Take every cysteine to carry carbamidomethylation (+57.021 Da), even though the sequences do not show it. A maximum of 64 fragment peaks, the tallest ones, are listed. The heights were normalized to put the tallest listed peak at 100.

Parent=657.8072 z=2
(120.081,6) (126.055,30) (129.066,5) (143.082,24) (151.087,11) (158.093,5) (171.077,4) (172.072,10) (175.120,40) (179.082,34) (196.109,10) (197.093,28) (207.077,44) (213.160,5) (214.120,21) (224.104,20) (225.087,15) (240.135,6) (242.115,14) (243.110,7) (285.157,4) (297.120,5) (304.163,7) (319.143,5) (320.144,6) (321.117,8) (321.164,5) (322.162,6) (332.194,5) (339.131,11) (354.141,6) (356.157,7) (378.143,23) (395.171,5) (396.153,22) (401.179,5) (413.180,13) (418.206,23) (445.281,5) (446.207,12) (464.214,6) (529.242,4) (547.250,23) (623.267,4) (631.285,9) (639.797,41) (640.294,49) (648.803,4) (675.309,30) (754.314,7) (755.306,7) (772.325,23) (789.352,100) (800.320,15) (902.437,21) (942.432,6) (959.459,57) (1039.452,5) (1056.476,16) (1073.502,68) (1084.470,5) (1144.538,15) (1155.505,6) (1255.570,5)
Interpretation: [Acetyl]-QANGLNQENER (moderate)
Observed mass: 1313.600 Da
Annotation: 143.082: a1, 158.093: y1-NH3, 171.077: b1, 172.072: NG internal, 175.120: y1, 214.120: a2, 224.104: b2-H2O, 225.087: b2-NH3, 242.115: b2, 243.110: NQ internal, 285.157: NGL internal, 304.163: y2, 339.131: b3-NH3, 356.157: b3, 396.153: b4-NH3, 401.179: y3-NH3, 413.180: b4, 418.206: y3, 529.242: y4-H2O, 547.250: y4, 648.803: precursor-H2O++, 675.309: y5, 772.325: y6-NH3, 789.352: y6, 902.437: y7, 942.432: y8-NH3, 959.459: y8, 1056.476: y9-NH3, 1073.502: y9, 1144.538: y10

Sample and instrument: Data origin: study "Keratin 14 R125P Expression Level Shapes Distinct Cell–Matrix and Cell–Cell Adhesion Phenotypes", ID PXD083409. Sample species: Homo sapiens. Conditions of this sample: material: integrin adhesion complexes from keratinocytes; time: 72 h culture; extract: DTBP-crosslinked integrin adhesion complex isolation, in-gel trypsin digestion. Digest: trypsin. Instrument | Q Exactive HF.